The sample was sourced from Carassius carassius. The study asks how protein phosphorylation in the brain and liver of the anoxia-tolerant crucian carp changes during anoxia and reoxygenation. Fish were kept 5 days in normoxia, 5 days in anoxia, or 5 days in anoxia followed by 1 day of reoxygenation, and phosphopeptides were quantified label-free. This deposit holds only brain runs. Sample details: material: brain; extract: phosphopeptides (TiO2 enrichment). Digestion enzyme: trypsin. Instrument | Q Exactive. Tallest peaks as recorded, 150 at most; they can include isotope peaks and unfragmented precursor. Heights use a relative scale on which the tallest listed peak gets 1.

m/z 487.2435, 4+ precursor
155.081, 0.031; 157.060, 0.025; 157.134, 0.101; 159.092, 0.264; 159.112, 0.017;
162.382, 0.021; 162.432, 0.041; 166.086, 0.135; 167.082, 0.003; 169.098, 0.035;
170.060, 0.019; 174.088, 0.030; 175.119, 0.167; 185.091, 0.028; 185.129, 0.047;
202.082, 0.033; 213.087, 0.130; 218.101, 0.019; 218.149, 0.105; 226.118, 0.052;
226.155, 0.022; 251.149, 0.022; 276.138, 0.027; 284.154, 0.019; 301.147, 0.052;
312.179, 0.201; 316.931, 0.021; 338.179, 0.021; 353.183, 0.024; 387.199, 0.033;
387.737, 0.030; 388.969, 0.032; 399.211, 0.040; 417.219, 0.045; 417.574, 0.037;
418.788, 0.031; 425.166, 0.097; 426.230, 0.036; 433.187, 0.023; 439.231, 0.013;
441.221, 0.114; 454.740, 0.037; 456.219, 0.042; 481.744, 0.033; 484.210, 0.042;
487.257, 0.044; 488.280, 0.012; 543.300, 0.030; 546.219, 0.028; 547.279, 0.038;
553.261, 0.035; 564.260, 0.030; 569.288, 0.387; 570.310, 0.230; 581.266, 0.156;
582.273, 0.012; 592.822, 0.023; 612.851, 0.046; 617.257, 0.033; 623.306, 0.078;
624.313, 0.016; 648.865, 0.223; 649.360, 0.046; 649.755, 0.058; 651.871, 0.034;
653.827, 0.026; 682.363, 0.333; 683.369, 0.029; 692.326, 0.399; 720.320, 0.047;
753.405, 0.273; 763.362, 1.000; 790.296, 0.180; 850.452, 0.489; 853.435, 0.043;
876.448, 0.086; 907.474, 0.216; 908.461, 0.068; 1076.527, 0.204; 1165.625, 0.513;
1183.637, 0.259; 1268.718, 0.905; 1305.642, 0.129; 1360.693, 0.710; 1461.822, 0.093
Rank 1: NSVKPDPDWGPALQEHR, 99%
Mods: none; Molecular formula: C85H128N26O27; Theoretical neutral mass: 1944.9442 Da; Precursor neutral mass: 1944.945 Da; Stretches of unproven order: N1-S2, K4-D6, P7-D8
Ions assigned: {"175.119": "y1", "312.179": "y2", "441.221": "y3", "569.288": "y4", "682.363": "y5", "753.405": "y6", "850.452": "y7", "284.154": "y7^3", "907.474": "y8", "547.279": "y9^2", "1305.642": "y11", "202.082": "b2", "301.147": "b3", "276.138": "y4-H2O^2", "417.219": "y7-NH3^2", "1076.527": "y9-NH3", "623.306": "b6-H2O", "174.088": "a2", "226.118": "int(GPA)", "425.166": "int(PDPD)", "159.092": "imm. W", "624.313": "b6-H2O M+1", "683.369": "y5 M+1"}